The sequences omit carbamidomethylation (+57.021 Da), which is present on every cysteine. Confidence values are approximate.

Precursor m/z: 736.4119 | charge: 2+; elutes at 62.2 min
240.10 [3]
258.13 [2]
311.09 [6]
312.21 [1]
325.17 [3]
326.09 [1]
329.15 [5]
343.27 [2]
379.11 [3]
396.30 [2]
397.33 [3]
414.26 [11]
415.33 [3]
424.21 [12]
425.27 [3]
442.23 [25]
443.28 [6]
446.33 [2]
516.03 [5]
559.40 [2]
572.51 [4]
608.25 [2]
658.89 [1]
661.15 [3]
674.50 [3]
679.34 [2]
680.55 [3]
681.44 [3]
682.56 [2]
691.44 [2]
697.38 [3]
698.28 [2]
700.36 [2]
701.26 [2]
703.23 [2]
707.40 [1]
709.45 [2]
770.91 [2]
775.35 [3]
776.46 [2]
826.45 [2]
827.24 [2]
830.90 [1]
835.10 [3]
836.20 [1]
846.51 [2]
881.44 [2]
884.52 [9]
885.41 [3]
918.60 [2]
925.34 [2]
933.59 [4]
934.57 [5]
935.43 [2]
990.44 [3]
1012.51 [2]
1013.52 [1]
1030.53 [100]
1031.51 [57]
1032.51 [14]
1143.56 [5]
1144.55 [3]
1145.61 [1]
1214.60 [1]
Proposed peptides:
1. GVTALPSATDLWLK 99%
PTMs: none | Share of listed intensity explained: 68% | Bond coverage: 5 of 13 | Protein match: Pre-mRNA-splicing factor Syf1-like N-terminal HAT-repeats domain-containing protein (TCDM_02917, V5B545) | Residues: 149-162 | Organism: Trypanosoma cruzi | Measured neutral mass: 1470.809 Da
Interpreted peaks: 1030.53 -> y9; 1031.51 -> y9+i; 442.23 -> b5; 424.21 -> b5-H2O; 414.26 -> a5; 443.28 -> b5+i; 311.09 -> b4-H2O; 329.15 -> b4; 1143.56 -> y10; 933.59 -> y8; 572.51 -> y10(2+); 697.38 -> b8; 1144.55 -> y10+i; 775.35 -> y6; 674.50 -> y5; 425.27 -> b5-H2O+i; 240.10 -> b3-H2O; 776.46 -> y6+i

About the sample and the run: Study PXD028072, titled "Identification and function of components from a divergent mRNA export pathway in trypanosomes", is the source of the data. Species of origin: Trypanosoma cruzi Dm28c. Sample conditions: strain: Dm28c; treatment: pull-down bait TcSub2. Proteins were subjected to digestion with trypsin. These spectra were measured on LTQ Orbitrap XL ETD. Fragment m/z values are accurate only to about 0.5.